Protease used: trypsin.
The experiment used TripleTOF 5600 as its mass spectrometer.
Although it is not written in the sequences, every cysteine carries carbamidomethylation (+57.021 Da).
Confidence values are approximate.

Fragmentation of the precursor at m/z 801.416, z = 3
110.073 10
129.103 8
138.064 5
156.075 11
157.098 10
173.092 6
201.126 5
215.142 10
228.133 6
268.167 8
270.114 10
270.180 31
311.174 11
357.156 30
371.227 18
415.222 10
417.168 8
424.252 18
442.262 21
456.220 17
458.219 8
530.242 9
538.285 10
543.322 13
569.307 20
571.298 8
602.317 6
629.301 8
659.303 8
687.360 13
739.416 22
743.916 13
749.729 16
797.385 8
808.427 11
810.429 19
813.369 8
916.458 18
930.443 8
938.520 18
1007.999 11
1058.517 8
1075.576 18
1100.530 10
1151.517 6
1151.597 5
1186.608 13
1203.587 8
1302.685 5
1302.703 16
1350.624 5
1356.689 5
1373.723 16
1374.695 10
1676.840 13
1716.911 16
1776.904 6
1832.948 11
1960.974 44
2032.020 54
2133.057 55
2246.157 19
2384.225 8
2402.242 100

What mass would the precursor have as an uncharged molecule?
2401.226 Da, i.e. (m/z − 1.00728) × 3.

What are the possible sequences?
1) GVITAEDTELAVQHGAAGIIVSNH (prob. 0.99)

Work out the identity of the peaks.
110.073 (immonium H), 129.103 (a2), 156.075 (y1), 157.098 (b2), 173.092 (internal TA), 228.133 (internal VQ), 270.114 (y2), 270.180 (b3), 357.156 (y3), 371.227 (b4), 424.252 (b5-H2O), 442.262 (b5), 456.220 (y4), 538.285 (y11^2), 569.307 (y5), 571.298 (b6), 602.317 (y12^2), 687.360 (y14^2), 739.416 (y7), 743.916 (y15^2), 808.427 (y16^2), 916.458 (y18^2), 938.520 (y10), 1007.999 (y20-NH3^2), 1058.517 (y11-NH3), 1075.576 (y11), 1100.530 (b11), 1186.608 (y12-NH3), 1302.685 (y13), 1356.689 (y14-NH3), 1373.723 (y14), 1716.911 (y17), 1960.974 (y19), 2032.020 (y20), 2133.057 (y21), 2246.157 (y22), 2402.242 (prec)